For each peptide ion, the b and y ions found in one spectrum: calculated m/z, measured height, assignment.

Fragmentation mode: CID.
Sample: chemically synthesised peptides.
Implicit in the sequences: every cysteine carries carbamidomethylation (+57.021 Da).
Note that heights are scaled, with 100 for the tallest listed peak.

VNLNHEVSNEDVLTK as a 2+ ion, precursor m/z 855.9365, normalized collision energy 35
248.160 8 "y2"
327.203 4 "b3"
361.245 27 "y3"
441.246 5 "b4"
447.227 2 "b8²⁺"
453.232 1 "y8²⁺"
460.313 46 "y4"
502.767 1 "y9²⁺"
504.249 1 "b9²⁺"
567.288 1 "y10²⁺"
568.770 4 "b10²⁺"
575.340 20 "y5"
578.305 28 "b5"
626.284 39 "b11²⁺"
635.817 36 "y11²⁺"
675.818 14 "b12²⁺"
692.839 37 "y12²⁺"
704.383 11 "y6"
707.347 61 "b6"
732.360 10 "b13²⁺"
749.381 28 "y13²⁺"
806.402 100 "y14²⁺"
806.416 100 "b7"
818.425 20 "y7"
893.448 11 "b8"
905.457 99 "y8"
1004.526 86 "y9"
1007.490 10 "b9"
1133.568 74 "y10"
1136.533 24 "b10"
1251.560 66 "b11"
1270.627 48 "y11"
1350.628 44 "b12"
1384.670 12 "y12"
1463.713 36 "b13"
1497.754 3 "y13"
1564.760 8 "b14"
1611.797 1 "y14"

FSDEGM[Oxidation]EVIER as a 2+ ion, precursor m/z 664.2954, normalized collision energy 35
235.108 9 "b2"
304.162 32 "y2"
350.135 22 "b3"
396.700 1 "y6²⁺"
417.246 72 "y3"
425.210 1 "y7²⁺"
479.177 20 "b4"
489.732 3 "y8²⁺"
516.314 31 "y4"
536.199 6 "b5"
547.245 41 "y9²⁺"
590.761 24 "y10²⁺"
645.357 35 "y5"
683.234 6 "b6"
792.392 23 "y6"
812.277 8 "b7"
849.413 100 "y7"
911.345 30 "b8"
978.456 31 "y8"
1024.429 22 "b9"
1093.483 53 "y9"
1153.472 14 "b10"
1180.515 9 "y10"

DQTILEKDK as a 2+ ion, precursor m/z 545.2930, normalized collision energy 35
244.093 35 "b2"
262.140 12 "y2"
345.140 19 "b3"
373.226 4 "y6²⁺"
390.235 25 "y3"
414.727 9 "b7²⁺"
423.750 11 "y7²⁺"
458.225 6 "b4"
472.240 1 "b8²⁺"
487.779 90 "y8²⁺"
519.277 33 "y4"
571.309 5 "b5"
632.361 80 "y5"
700.351 12 "b6"
745.445 51 "y6"
828.446 10 "b7"
846.493 100 "y7"
943.473 24 "b8"
974.552 1 "y8"

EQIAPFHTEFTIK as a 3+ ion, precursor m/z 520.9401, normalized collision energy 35
147.113 1 "y1"
181.126 1 "y3²⁺"
254.660 1 "y4²⁺"
258.108 1 "b2"
260.197 1 "y2"
319.181 1 "y5²⁺"
361.245 1 "y3"
371.193 1 "b3"
412.208 1 "b7²⁺"
438.235 1 "y7²⁺"
442.230 1 "b4"
508.313 1 "y4"
511.769 2 "y8²⁺"
527.254 1 "b9²⁺"
539.282 1 "b5"
560.295 100 "y9²⁺"
595.814 46 "y10²⁺"
637.356 1 "y5"
652.356 24 "y11²⁺"
686.351 1 "b6"
707.854 1 "b12²⁺"
738.403 1 "y6"
823.410 1 "b7"
875.462 1 "y7"
1022.531 1 "y8"
1119.583 1 "y9"
1190.620 1 "y10"

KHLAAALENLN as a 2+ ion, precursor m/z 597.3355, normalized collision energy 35
246.145 3 "y2"
261.163 1 "b5²⁺"
266.161 3 "b2"
353.224 2 "b7²⁺"
360.188 3 "y3"
379.245 7 "b3"
417.745 1 "b8²⁺"
450.282 8 "b4"
474.767 15 "b9²⁺"
489.230 5 "y4"
521.319 16 "b5"
531.309 100 "b10²⁺"
533.288 4 "y10²⁺"
592.357 1 "b6"
602.314 1 "y5"
673.352 8 "y6"
705.441 18 "b7"
744.389 6 "y7"
815.426 6 "y8"
834.483 12 "b8"
928.510 4 "y9"
948.526 13 "b9"
1061.610 10 "b10"
1065.569 2 "y10"

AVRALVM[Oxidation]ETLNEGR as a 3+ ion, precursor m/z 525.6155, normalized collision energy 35
171.113 1 "b2"
175.119 1 "y1"
181.095 1 "y3²⁺"
232.140 11 "y2"
238.117 1 "y4²⁺"
256.171 1 "b5²⁺"
294.659 3 "y5²⁺"
305.705 2 "b6²⁺"
327.214 3 "b3"
345.182 4 "y6²⁺"
361.183 13 "y3"
379.223 32 "b7²⁺"
398.251 1 "b4"
409.704 3 "y7²⁺"
443.744 27 "b8²⁺"
475.226 95 "y4"
483.221 20 "y8²⁺"
494.268 100 "b9²⁺"
511.335 13 "b5"
532.756 6 "y9²⁺"
550.810 20 "b10²⁺"
588.310 56 "y5"
589.298 14 "y10²⁺"
607.832 13 "b11²⁺"
610.404 34 "b6"
624.816 2 "y11²⁺"
672.353 27 "b12²⁺"
689.358 17 "y6"
700.864 3 "b13²⁺"
702.867 7 "y12²⁺"
752.401 1 "y13²⁺"
757.439 6 "b7"
818.400 21 "y7"
886.482 7 "b8"
965.436 2 "y8"
987.529 6 "b9"
1064.504 1 "y9"
1100.613 1 "b10"
1177.588 1 "y10"
1214.656 1 "b11"

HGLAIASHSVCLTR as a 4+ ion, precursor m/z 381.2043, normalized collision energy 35
138.587 1 "y2²⁺"
175.119 1 "y1"
190.108 1 "b4²⁺"
195.088 3 "b2"
195.129 3 "y3²⁺"
246.650 7 "b5²⁺"
263.145 1 "b8³⁺"
275.144 4 "y4²⁺"
276.167 7 "y2"
282.169 8 "b6²⁺"
291.485 1 "y7³⁺"
292.156 1 "b9³⁺"
308.172 13 "b3"
320.496 1 "y8³⁺"
324.679 1 "y5²⁺"
325.179 2 "b10³⁺"
325.685 2 "b7²⁺"
344.175 23 "y9³⁺"
368.195 1 "y6²⁺"
379.209 1 "b4"
381.869 1 "y10³⁺"
389.251 8 "y3"
405.549 1 "y11³⁺"
416.217 1 "b12³⁺"
436.724 2 "y7²⁺"
437.730 2 "b9²⁺"
443.243 1 "y12³⁺"
449.899 2 "b13³⁺"
462.250 1 "y13³⁺"
480.240 25 "y8²⁺"
487.264 10 "b10²⁺"
492.293 14 "b5"
515.759 100 "y9²⁺"
549.281 3 "y4"
563.330 1 "b6"
567.280 3 "b11²⁺"
572.301 2 "y10²⁺"
623.822 1 "b12²⁺"
648.350 1 "y5"
664.361 1 "y12²⁺"
735.382 1 "y6"

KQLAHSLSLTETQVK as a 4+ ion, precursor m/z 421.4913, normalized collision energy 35
129.084 6 "b2²⁺"
147.113 6 "y1"
193.452 1 "b5³⁺"
221.145 1 "b4²⁺"
222.462 1 "b6³⁺"
238.147 5 "y4²⁺"
246.181 5 "y2"
257.161 1 "b2"
260.157 2 "b7³⁺"
289.168 4 "b8³⁺"
289.674 9 "b5²⁺"
302.669 9 "y5²⁺"
326.863 2 "b9³⁺"
333.190 2 "b6²⁺"
353.193 22 "y6²⁺"
360.545 59 "b10³⁺"
370.245 2 "b3"
374.240 7 "y3"
389.732 9 "b7²⁺"
409.735 37 "y7²⁺"
433.248 21 "b8²⁺"
437.242 8 "b12³⁺"
441.282 2 "b4"
453.251 1 "y8²⁺"
475.287 35 "y4"
476.268 13 "y13³⁺"
479.928 7 "b13³⁺"
489.790 100 "b9²⁺"
509.793 3 "y9²⁺"
512.951 22 "b14³⁺"
540.314 18 "b10²⁺"
553.309 2 "y10²⁺"
578.341 1 "b5"
604.330 41 "y5"
655.359 2 "b12²⁺"
657.357 2 "y12²⁺"
665.373 1 "b6"
705.378 4 "y6"
719.388 3 "b13²⁺"
777.928 1 "y14²⁺"
778.457 1 "b7"
865.489 1 "b8"

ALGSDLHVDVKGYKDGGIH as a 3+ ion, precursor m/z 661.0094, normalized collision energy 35
185.128 1 "b2"
192.106 1 "y4²⁺"
242.150 1 "b3"
269.161 1 "y2"
313.666 1 "y6²⁺"
326.182 1 "y3"
329.182 1 "b4"
383.204 6 "y4"
395.198 1 "y7²⁺"
397.214 1 "b8²⁺"
423.709 4 "y8²⁺"
444.209 2 "b5"
487.756 3 "y9²⁺"
498.231 3 "y5"
504.261 1 "b10²⁺"
537.291 39 "y10²⁺"
557.293 2 "b6"
568.309 1 "b11²⁺"
594.804 5 "y11²⁺"
626.326 3 "y6"
644.338 4 "y12²⁺"
678.351 1 "b13²⁺"
694.352 2 "b7"
712.868 12 "y13²⁺"
742.399 2 "b14²⁺"
769.410 12 "y14²⁺"
789.389 2 "y7"
793.420 3 "b8"
799.912 9 "b15²⁺"
826.923 10 "y15²⁺"
828.423 4 "b16²⁺"
846.410 10 "y8"
856.934 1 "b17²⁺"
870.439 8 "y16²⁺"
898.950 100 "y17²⁺"
908.447 18 "b9"
913.476 26 "b18²⁺"
955.492 2 "y18²⁺"
974.505 1 "y9"
1007.516 3 "b10"
1073.574 2 "y10"
1135.611 2 "b11"
1188.601 1 "y11"
1192.632 1 "b12"
1287.669 1 "y12"
1355.695 1 "b13"
1424.728 1 "y13"

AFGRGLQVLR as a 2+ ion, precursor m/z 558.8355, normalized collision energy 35
175.119 32 "y1"
219.113 8 "b2"
245.132 2 "b5²⁺"
276.134 3 "b3"
288.203 10 "y2"
301.674 1 "b6²⁺"
343.221 4 "y6²⁺"
365.703 5 "b7²⁺"
387.271 17 "y3"
415.238 9 "b8²⁺"
421.272 7 "y7²⁺"
432.235 29 "b4"
449.783 16 "y8²⁺"
489.257 4 "b5"
515.330 36 "y4"
523.317 15 "y9²⁺"
602.341 10 "b6"
628.414 13 "y5"
685.436 100 "y6"
730.399 60 "b7"
829.468 57 "b8"
841.537 2 "y7"
898.558 3 "y8"
942.552 89 "b9"

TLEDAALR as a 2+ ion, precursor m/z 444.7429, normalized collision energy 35
175.119 4 "y1"
215.139 32 "b2"
288.203 4 "y2"
337.677 1 "y6²⁺"
344.182 8 "b3"
359.240 7 "y3"
394.219 2 "y7²⁺"
430.277 5 "y4"
459.209 2 "b4"
530.246 3 "b5"
545.304 17 "y5"
601.283 2 "b6"
674.347 100 "y6"
714.367 2 "b7"
787.431 1 "y7"

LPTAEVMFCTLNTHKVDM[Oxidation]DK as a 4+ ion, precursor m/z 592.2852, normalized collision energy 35
205.091 1 "y3²⁺"
211.144 5 "b2"
251.127 3 "y6³⁺"
262.140 2 "y2"
312.139 2 "y5²⁺"
312.192 2 "b3"
330.496 1 "y8³⁺"
368.510 1 "y9³⁺"
376.186 3 "y6²⁺"
383.229 2 "b4"
406.205 3 "y10³⁺"
409.175 5 "y3"
439.887 9 "y11³⁺"
444.716 5 "y7²⁺"
493.231 29 "y12³⁺"
495.240 4 "y8²⁺"
512.271 8 "b5"
524.202 5 "y4"
542.253 34 "y13³⁺"
552.261 17 "y9²⁺"
581.957 5 "b15³⁺"
585.934 11 "y14³⁺"
608.803 31 "y10²⁺"
611.340 34 "b6"
614.980 3 "b16³⁺"
618.956 2 "y15³⁺"
653.322 3 "b17³⁺"
659.327 100 "y11²⁺"
661.971 5 "y16³⁺"
685.650 12 "y17³⁺"
719.332 42 "y18³⁺"
739.342 96 "y12²⁺"
740.676 35 "b19³⁺"
742.380 50 "b7"
751.683 72 "y19³⁺"
808.384 3 "b14²⁺"
812.877 70 "y13²⁺"
872.431 3 "b15²⁺"
878.397 9 "y14²⁺"
888.424 1 "y7"
889.449 13 "b8"
927.931 2 "y15²⁺"
989.472 1 "y8"
992.452 2 "y16²⁺"
1027.971 1 "y17²⁺"
1049.479 2 "b9"
1103.515 1 "y9"
1150.527 1 "b10"
1216.599 1 "y10"
1263.611 1 "b11"
1317.647 1 "y11"

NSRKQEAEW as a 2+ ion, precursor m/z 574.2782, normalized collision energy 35
202.082 3 "b2"
205.097 18 "y1"
243.643 2 "b4²⁺"
307.672 5 "b5²⁺"
334.140 7 "y2"
358.183 14 "b3"
372.193 11 "b6²⁺"
405.177 7 "y3"
407.712 18 "b7²⁺"
472.233 100 "b8²⁺"
473.741 5 "y7²⁺"
486.278 22 "b4"
517.257 12 "y8²⁺"
534.219 7 "y4"
614.337 23 "b5"
662.278 4 "y5"
743.379 43 "b6"
790.373 6 "y6"
814.417 51 "b7"
943.459 26 "b8"
946.474 2 "y7"
1033.506 1 "y8"